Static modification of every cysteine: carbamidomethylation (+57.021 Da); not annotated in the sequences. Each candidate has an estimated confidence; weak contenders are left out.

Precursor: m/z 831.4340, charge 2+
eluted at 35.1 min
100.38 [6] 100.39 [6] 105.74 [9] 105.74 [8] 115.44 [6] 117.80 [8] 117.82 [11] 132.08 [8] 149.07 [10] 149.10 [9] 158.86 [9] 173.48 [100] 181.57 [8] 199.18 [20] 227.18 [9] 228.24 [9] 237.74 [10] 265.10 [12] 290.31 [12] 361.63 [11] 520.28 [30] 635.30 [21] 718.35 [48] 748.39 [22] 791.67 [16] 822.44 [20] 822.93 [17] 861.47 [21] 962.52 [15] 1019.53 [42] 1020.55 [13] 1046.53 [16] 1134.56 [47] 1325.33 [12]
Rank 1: LISDVDGTLLDAHHR
Certainty: very high
Molecular formula: C71H116N22O24
Calculated monoisotopic mass: 1660.8533 Da
Precursor error: +0.1 ppm
Share of listed intensity explained: 50%
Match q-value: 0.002
Protein match: Nucleotide-sugar phosphatase (SJAG_04579, B6K773)
Location: 20-34
Protein's organism: Schizosaccharomyces japonicus
Precursor neutral mass: 1660.853 Da
Specificity: one end was not made by the enzyme
Order not shown by the fragments: S3-V5, A12-R15
Peaks accounted for: 199.18 -> a2+, 227.18 -> b2+, 520.28 -> y4+, 635.30 -> y5+, 718.35 -> y13++, 748.39 -> y6+, 822.44 -> parent-H2O++, 822.93 -> parent-NH3++, 861.47 -> y7+, 962.52 -> y8+, 1019.53 -> y9+, 1134.56 -> y10+

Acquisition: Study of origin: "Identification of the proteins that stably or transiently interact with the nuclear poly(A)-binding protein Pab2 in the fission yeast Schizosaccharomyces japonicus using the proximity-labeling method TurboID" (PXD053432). Sample: Schizosaccharomyces japonicus. The sample: material: vegetative cells; genotype: Pab2-TurboID fusion; treatment: bait: Pab2-TurboID proximity labeling; extract: streptavidin enrichment of biotinylated proteins. Proteolysis was carried out with trypsin. For these measurements the instrument was Orbitrap Fusion and fragmentation was done by HCD.